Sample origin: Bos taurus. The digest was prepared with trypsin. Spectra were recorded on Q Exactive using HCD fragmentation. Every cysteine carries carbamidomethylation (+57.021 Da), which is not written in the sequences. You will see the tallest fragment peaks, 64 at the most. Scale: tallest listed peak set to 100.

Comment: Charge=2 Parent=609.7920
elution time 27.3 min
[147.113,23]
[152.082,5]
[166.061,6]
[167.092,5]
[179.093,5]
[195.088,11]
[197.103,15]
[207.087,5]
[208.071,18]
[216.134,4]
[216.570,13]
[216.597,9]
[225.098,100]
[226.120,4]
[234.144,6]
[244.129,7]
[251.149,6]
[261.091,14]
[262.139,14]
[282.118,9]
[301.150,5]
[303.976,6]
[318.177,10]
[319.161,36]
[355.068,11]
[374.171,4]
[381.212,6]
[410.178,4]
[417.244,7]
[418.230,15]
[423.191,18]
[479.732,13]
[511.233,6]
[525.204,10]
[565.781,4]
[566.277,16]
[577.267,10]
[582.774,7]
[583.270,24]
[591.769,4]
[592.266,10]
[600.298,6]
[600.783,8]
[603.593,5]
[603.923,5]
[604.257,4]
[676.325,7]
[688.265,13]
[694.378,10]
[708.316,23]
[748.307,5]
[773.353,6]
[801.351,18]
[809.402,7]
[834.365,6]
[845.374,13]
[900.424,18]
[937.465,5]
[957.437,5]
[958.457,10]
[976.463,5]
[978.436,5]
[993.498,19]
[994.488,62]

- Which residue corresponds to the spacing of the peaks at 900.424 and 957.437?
  gap=57.013; residue=glycine (G); residue mass=57.021

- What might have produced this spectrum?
  1. SHGQDYLVGN[Deamidated]K: 0.99

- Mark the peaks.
    147.11 y1
  167.09 internal HG-CO
  195.09 internal HG
  197.10 a2
  207.09 b2-H2O
  225.10 b2
  244.13 y2-H2O
  262.14 y2
  282.12 b3
  301.15 y3-H2O
  319.16 y3
  410.18 b4
  418.23 y4
  525.20 b5
  566.28 y10^2
  600.78 parent-H2O^2
  688.27 b6
  694.38 y6
  773.35 a7
  801.35 b7
  809.40 y7
  900.42 b8
  937.47 y8
  957.44 b9
  976.46 y9-H2O
  994.49 y9